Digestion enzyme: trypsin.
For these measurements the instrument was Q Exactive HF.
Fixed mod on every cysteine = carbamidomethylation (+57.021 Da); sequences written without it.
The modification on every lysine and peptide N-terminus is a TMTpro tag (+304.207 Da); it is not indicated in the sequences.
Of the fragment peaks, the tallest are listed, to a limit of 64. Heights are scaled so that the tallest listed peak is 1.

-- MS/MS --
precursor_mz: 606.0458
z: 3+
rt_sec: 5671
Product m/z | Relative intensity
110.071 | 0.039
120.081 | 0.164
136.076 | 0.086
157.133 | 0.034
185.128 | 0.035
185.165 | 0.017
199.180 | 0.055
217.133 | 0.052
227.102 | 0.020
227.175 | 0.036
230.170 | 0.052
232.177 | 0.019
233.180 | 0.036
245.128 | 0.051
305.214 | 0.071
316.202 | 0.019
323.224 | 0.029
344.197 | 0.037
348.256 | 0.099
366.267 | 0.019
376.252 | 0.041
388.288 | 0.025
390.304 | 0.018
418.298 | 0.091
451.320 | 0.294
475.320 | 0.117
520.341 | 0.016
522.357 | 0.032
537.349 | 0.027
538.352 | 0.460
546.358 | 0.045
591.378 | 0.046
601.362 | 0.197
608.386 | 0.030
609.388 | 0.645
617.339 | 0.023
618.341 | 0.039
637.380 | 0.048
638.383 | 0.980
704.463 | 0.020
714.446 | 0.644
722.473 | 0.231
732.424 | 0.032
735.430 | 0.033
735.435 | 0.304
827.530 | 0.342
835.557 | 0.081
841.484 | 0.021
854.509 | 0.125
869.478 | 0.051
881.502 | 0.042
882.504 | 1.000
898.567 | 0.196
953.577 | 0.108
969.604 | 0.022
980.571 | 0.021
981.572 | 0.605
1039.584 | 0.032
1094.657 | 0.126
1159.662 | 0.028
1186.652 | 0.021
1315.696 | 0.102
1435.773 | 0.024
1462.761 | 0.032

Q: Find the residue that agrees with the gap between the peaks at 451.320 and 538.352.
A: The observed gap, 87.032, agrees with the residue mass of serine (S), 87.032.

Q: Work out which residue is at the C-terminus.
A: K, lysine.

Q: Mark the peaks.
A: y1 +K (451.320); y2 +S (538.352); y3 +A (609.388); y4 +I (722.473); y5 +I (835.557); b1 +L (418.298); b2 +G (475.320); b3 +Y (638.383); b4 +P (735.435); b5 +F (882.504); b6 +V (981.572); b7 +I (1094.657); y2-H2O (520.341); y3-H2O (591.378); y4-H2O (704.463); a1 (390.304); a5 (854.509); a6 (953.577); internal-IA-CO (157.133); internal-IA (185.128); internal-II-CO (199.180); internal-PF-CO (217.133); internal-II (227.175); internal-PF (245.128); internal-PFV (344.197); F immonium (120.081); Y immonium (136.076); whole tag (305.214)

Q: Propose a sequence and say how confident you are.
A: LGYPFVIIASK 0.99